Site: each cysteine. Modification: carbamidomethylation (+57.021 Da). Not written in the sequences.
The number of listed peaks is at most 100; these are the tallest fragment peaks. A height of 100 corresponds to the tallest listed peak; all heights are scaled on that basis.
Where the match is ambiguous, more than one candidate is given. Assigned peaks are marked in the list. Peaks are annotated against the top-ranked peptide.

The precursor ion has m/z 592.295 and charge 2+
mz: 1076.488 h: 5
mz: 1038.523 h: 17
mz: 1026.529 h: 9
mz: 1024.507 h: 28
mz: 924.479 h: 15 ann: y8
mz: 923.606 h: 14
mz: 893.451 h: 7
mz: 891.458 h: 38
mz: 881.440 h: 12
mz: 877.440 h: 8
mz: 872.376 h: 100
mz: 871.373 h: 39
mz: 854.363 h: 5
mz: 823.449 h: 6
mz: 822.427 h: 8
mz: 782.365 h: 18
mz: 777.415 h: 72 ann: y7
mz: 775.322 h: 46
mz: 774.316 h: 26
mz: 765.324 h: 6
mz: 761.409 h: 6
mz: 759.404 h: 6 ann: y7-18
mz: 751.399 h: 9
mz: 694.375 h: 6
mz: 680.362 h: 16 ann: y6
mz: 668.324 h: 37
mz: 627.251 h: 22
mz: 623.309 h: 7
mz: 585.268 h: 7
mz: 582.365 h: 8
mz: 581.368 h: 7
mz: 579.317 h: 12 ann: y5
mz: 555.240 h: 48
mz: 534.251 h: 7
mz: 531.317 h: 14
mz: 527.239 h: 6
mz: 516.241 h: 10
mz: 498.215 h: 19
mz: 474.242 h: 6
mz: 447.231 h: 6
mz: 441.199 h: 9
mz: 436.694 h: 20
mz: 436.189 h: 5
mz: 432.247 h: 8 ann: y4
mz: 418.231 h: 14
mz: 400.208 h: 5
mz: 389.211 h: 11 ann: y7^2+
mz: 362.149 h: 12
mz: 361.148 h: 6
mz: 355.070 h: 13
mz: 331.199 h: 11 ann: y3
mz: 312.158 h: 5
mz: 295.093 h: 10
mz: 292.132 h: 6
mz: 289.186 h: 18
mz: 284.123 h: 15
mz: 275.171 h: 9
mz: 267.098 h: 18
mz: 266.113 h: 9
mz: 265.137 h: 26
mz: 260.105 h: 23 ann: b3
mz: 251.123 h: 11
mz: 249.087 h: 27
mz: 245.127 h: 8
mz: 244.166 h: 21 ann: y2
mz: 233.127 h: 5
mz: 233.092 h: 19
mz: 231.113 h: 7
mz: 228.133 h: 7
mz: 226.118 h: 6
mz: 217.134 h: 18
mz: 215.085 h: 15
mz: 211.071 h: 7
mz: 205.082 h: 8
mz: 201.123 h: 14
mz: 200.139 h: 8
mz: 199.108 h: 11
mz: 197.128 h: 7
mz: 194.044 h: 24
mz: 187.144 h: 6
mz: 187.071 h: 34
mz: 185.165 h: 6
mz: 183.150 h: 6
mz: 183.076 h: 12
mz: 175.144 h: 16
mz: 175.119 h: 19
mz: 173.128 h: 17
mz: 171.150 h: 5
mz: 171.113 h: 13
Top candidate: GAMFPTFTSPK
ID confidence: good
Runners-up: none found
Molecular formula: C55H82N12O15S
Bonds covered: 7 of 10
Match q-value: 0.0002
Measured neutral mass: 1182.575 Da
Order not fixed by the main ion series: G1-M3, P10-K11

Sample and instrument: Derived from Mustela nigripes. Recorded for this sample: material: semen (pooled by diet group); method: C18 nanoLC 60 min, Orbitrap Exploris 480, data-dependent acquisition. The protease here was trypsin.